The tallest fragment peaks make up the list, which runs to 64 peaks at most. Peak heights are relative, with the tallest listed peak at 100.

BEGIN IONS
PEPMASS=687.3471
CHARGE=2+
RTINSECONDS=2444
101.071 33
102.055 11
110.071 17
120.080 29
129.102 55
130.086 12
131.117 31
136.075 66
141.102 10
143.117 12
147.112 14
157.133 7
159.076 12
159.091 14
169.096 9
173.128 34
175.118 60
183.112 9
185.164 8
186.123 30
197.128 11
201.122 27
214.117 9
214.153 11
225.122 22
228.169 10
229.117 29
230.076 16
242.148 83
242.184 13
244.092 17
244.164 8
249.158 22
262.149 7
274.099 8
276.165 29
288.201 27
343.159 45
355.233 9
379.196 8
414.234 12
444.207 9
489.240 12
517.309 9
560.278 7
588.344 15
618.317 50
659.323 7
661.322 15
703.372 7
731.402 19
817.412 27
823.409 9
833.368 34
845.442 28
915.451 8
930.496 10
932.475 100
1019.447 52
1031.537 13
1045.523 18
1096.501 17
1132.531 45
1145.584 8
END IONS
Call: LQIWD[Carbamidomethyl]TAGQER - moderate; alternatively LQLWD[Carbamidomethyl]TAGQER - very weak
Interpreted peaks (first sequence): [(242.148, "b2"), (175.118, "y1"), (1019.447, "y8"), (1132.531, "y9"), (833.368, "y7"), (101.071, "Q immonium"), (225.122, "b2-NH3"), (661.322, "y6"), (159.091, "W immonium"), (489.240, "y4"), (102.055, "E immonium"), (214.153, "a2"), (355.233, "b3"), (560.278, "y5")]

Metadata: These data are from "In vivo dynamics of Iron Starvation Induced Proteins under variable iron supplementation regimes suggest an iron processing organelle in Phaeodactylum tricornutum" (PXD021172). The biological source of the sample is Phaeodactylum tricornutum. Recorded for this sample: material: cells. Proteins were digested with trypsin. These spectra were measured on Q Exactive Plus.